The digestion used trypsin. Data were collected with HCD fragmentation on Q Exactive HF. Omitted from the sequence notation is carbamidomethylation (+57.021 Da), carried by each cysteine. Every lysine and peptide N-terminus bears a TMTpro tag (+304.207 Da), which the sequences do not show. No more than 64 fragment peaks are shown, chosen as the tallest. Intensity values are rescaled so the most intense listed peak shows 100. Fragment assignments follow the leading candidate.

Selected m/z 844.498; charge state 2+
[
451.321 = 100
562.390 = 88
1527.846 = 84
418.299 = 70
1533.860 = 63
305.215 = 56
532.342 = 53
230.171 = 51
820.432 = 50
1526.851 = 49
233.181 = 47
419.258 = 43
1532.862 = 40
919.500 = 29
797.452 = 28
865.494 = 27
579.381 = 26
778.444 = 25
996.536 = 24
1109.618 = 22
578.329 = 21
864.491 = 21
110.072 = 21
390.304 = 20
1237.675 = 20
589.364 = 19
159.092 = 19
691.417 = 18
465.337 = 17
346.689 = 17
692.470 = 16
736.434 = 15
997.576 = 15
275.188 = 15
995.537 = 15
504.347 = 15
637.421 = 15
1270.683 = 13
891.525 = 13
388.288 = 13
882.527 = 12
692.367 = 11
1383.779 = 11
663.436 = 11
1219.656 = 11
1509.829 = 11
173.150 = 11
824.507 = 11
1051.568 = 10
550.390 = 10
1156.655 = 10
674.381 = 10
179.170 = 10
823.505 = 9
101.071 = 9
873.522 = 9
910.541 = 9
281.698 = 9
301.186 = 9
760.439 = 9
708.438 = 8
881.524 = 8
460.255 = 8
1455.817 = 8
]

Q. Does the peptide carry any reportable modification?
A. No modification to report.

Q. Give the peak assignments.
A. {"451.321": "y1", "550.390": "y2", "637.421": "y3", "797.452": "y4", "910.541": "y5", "997.576": "y6", "1270.683": "y8", "418.299": "b1", "578.329": "b2", "691.417": "b3", "778.444": "b4", "891.525": "b5", "1051.568": "b6", "1237.675": "b8", "760.439": "b4-18", "873.522": "b5-18", "1219.656": "b8-18", "390.304": "a1", "305.215": "tag ion"}

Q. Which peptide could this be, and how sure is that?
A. {"LCLSICSVK": "90%"}

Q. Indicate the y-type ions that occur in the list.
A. y1, y2, y3, y4, y5, y6 and y8.

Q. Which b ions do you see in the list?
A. b1, b2, b3, b4, b5, b6 and b8.